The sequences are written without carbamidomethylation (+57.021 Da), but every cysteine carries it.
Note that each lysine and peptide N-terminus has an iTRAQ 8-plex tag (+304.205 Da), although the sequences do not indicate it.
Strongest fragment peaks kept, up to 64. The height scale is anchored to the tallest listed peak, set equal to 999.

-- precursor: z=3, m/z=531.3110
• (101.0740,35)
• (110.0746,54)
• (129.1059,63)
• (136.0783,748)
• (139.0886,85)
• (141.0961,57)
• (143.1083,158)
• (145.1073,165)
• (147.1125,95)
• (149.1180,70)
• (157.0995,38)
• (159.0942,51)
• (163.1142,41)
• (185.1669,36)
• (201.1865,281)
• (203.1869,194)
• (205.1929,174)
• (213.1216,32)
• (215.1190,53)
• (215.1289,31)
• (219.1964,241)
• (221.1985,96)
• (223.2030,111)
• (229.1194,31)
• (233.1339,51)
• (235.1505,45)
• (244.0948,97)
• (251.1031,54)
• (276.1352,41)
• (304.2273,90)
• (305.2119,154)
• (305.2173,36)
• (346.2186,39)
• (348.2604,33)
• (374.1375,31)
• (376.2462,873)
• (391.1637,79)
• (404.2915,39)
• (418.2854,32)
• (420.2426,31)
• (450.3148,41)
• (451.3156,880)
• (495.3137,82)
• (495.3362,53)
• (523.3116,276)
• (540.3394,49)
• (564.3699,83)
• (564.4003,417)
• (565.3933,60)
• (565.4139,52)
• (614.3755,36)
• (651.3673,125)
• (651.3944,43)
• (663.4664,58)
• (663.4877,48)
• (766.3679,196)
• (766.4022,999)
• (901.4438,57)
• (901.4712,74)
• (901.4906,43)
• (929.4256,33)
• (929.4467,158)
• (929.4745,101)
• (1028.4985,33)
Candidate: AFQDYVIK
Confidence in the match: confident
Mods: only the fixed ones; Calculated mass: 1590.9231 Da; Cleavages seen: 7 of 7; Precursor neutral mass: 1590.911 Da; Residues the ladder does not order: none
Peaks accounted for:
imm Y 136.0783
internal-FQ 276.1352
whole tag 305.2119
a1 348.2604
b1 376.2462
y1 451.3156
a2 495.3137
b2 523.3116
y2 564.4003
b3 651.3673
y3 663.4664
b4 766.4022
a5 901.4712
b5 929.4745

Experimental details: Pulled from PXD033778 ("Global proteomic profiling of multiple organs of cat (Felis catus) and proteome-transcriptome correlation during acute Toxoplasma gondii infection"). Species: Felis catus. Sample details: time: 7 days post-infection. Protease for the digest: trypsin. Instrument | TripleTOF 5600.